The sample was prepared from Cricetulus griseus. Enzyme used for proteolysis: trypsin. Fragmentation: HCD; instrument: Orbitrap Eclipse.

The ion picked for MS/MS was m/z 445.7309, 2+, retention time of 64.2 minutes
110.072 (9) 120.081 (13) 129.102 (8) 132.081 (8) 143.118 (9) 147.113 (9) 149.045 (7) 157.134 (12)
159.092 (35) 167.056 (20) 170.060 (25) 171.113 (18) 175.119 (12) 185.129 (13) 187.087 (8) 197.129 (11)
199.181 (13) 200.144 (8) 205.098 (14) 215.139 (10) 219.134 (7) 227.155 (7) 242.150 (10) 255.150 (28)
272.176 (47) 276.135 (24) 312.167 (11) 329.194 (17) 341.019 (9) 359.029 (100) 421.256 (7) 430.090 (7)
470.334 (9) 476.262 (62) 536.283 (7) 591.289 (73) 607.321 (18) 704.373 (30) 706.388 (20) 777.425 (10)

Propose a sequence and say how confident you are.
  WIDFPGR, 99%

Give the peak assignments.
| m/z | ion |
|---|---|
| 175.119 | y1 |
| 329.194 | y3 |
| 476.262 | y4 |
| 591.289 | y5 |
| 704.373 | y6 |
| 312.167 | y3-NH3 |
| 272.176 | a2 |
| 120.081 | imm(F) |
| 159.092 | imm(W) |
Looks chimeric with: LAVADFVR (2+, m/z 445.76): b2 185.129, y3 421.256, y4 536.283, y5 607.321, y6 706.388, y7 777.425